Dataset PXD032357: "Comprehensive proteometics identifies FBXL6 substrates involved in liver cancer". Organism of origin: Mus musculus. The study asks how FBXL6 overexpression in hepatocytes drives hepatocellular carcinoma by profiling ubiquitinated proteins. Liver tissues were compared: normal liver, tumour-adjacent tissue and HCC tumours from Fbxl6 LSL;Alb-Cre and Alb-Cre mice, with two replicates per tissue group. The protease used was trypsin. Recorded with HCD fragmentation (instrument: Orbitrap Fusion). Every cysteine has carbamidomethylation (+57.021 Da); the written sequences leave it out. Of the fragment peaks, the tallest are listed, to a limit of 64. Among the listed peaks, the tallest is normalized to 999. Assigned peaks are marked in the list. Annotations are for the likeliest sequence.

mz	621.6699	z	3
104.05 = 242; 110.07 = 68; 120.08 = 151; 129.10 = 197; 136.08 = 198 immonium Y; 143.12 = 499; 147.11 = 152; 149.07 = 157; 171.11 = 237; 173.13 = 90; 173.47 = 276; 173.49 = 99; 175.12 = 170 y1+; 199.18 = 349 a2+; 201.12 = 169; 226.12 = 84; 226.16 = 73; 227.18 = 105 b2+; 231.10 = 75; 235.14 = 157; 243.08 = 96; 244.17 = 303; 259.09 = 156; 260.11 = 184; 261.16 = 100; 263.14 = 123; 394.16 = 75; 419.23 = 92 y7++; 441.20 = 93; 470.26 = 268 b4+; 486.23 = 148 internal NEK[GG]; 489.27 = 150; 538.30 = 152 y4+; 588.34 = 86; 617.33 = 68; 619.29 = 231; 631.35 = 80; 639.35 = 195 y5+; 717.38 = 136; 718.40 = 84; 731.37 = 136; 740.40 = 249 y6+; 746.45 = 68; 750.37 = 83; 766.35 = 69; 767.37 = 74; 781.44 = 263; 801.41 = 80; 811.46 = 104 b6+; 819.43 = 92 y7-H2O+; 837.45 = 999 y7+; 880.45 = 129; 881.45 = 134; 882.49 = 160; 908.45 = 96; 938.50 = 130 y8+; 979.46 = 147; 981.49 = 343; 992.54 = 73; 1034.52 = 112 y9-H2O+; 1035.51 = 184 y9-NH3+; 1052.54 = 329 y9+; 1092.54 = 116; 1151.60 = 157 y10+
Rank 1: ILNEK[GG]VNTPTTTVYR
Conf.: 99%
Elemental formula: C81H135N23O27
Bonds covered: 10 of 14
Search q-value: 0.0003
Stretches of unproven order: N3-E4, T12-Y14